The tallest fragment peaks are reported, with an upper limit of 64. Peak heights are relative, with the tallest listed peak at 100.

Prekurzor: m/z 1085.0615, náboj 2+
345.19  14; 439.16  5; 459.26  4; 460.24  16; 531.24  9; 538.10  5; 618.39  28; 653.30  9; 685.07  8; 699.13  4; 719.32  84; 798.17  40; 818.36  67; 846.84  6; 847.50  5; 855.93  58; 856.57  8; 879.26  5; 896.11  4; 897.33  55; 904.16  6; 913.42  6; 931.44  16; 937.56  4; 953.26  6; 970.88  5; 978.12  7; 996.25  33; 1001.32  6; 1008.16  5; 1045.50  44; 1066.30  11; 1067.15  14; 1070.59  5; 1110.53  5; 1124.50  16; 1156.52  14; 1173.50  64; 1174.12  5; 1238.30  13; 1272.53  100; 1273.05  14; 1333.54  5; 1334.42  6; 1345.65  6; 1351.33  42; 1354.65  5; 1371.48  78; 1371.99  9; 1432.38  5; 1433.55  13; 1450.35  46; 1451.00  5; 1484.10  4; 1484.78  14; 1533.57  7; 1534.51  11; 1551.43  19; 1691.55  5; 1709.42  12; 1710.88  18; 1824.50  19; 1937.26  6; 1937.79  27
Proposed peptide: VEDDPEIVVQNIVTSADLGR
Match confidence: fairly high
Elemental formula: C92H153N25O35
Error: +5.7 ppm
Observed mass: 2168.108 Da
Stretches of unproven order: V1-E2, P5-E6, G19-R20
Ion assignments: 345.19: y3; 460.24: y4; 531.24: y5; 618.39: y6; 719.32: y7; 818.36: y8; 931.44: y9; 1045.50: y10; 1173.50: y11; 1272.53: y12; 1371.48: y13; 1484.78: y14; 1710.88: y16; 855.93: y16(2+); 970.88: y18(2+); 459.26: b4; 685.07: b6; 798.17: b7; 897.33: b8; 996.25: b9; 1124.50: b10; 1238.30: b11; 1351.33: b12; 1551.43: b14; 1937.79: b18; 1156.52: y11-17; 1354.65: y13-17; 846.84: y16-18(2+); 538.10: b5-18; 879.26: b8-18; 1333.54: b12-18; 1334.42: b12-17; 1433.55: b13-17; 1533.57: b14-18; 1534.51: b14-17

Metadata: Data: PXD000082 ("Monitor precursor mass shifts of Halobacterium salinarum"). Organisms in this study: Halobacterium salinarum and Homo sapiens. Sample conditions: strain: NRC-1; material: gas vesicle-depleted cell lysate; medium: complex Halobacterium medium with trace metals (CM+). The protease used was trypsin. For these measurements the instrument was LTQ Orbitrap and fragmentation was done by CID. Fragments were measured at unit resolution, so match them within 0.5 m/z.